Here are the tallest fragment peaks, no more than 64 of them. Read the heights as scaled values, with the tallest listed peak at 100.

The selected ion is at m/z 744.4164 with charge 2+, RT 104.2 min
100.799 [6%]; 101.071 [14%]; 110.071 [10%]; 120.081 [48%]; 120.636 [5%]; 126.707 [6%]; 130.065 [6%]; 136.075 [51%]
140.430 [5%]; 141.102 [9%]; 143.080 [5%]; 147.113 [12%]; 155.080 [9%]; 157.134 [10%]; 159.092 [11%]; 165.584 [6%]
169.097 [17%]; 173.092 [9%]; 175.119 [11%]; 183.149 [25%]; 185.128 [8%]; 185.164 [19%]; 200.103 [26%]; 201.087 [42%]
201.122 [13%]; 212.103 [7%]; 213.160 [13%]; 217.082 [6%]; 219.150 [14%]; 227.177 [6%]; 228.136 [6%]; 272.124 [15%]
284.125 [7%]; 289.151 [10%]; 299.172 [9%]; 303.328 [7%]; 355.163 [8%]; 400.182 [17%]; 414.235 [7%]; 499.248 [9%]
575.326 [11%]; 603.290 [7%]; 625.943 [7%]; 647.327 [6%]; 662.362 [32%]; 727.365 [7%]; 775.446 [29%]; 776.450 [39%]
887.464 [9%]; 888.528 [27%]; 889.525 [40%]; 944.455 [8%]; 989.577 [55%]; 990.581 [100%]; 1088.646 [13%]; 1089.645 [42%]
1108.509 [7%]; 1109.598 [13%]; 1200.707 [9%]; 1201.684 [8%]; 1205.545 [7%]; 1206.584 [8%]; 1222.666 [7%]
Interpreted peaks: 175.119 y1, 575.326 y5, 662.362 y6, 775.446 y7, 888.528 y8, 989.577 y9, 1088.646 y10, 201.087 b2, 272.124 b3, 400.182 b4, 499.248 b5, 173.092 a2, 299.172 internal-AQV, 101.071 imm. Q, 120.081 imm. F
Candidates, best first:
  AEAQVTLISPFVGR | very strong
Mods: none
Theoretical neutral mass: 1486.8144 Da
Mass error: +2.6 ppm
Explained intensity: 34%
Bonds covered: 9 of 13
Cleavage: one end was not made by the enzyme

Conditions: The peptides come from proteins digested with trypsin. Fragmentation: HCD.